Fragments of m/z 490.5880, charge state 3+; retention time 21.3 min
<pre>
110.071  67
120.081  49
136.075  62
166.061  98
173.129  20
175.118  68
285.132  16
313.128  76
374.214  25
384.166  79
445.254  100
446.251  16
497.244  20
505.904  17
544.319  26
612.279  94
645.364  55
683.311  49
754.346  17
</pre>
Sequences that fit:
#1 [Formyl]-HFALDAAATVAAQR | fairly high, 85%
Chemical formula: C64H100N20O20
Monoisotopic mass: 1468.7423 Da
Precursor error: -0.1 ppm
Bond coverage: 12 of 13
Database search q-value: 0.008
Organism: Homo sapiens
Order not shown by the fragments: A12-Q13
Peak annotations: y4 445.254; b1 166.061; b5 612.279; b3 384.166; b2 313.128; y1 175.118; imm H 110.071; y6 645.364; imm F 120.081; b6 683.311; y5 544.319; y3 374.214; b4 497.244; b7 754.346; a2 285.132

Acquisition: In terms of species, the sample is from Homo sapiens. Conditions of this sample: strain: MCF-7; material: nuclear extract; extract: immunoprecipitate. The digest was prepared with trypsin. Instrument and fragmentation method: Q Exactive, HCD.